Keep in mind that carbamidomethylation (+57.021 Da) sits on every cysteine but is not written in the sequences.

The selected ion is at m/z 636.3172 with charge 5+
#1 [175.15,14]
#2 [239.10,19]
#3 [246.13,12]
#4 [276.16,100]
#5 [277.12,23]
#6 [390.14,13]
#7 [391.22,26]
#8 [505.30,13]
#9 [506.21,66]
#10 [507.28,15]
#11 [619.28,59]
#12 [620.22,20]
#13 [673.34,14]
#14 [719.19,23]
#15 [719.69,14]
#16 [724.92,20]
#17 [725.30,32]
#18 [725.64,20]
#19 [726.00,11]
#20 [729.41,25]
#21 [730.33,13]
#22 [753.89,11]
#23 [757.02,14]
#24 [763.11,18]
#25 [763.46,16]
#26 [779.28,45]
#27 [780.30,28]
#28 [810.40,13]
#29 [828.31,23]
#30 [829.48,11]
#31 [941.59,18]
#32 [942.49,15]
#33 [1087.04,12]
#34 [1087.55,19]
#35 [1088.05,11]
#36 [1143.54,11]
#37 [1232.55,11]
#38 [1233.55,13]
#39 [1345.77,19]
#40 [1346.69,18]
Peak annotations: 175.15 (y1+), 276.16 (y2+), 391.22 (y3+), 506.21 (y4+), 619.28 (y5+), 779.28 (y6+), 390.14 (y6++), 239.10 (b2+), 729.41 (b6+), 828.31 (b7+), 941.59 (b8+), 1087.04 (b18++), 725.30 (b18+++), 1143.54 (b19++), 810.40 (b7-H2O+ or b14-H2O++), 507.28 (y4+ M+1), 620.22 (y5+ M+1), 730.33 (b6+ M+1), 780.30 (y6+ M+1), 829.48 (b7+ M+1)
First choice: HTTIFEVLPEKADRDQYELLCLDN[Deamidated]TR [0.85]; or other [0.15]
Mods: deamidation on N24
Molecular formula: C138H217N37O47S
Intensity explained: 64%
Cleavages seen: 12 of 25
Protein: Serotransferrin (Tf, Q921I1)
Protein positions: 226-251
Observed mass: 3176.550 Da
Order not shown by the fragments: H1-T2, T3-E6, P9-E18

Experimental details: Sample species: Mus musculus. The protein sample was treated with trypsin for digestion. Low-resolution MS/MS; allow 0.5 m/z on fragment masses.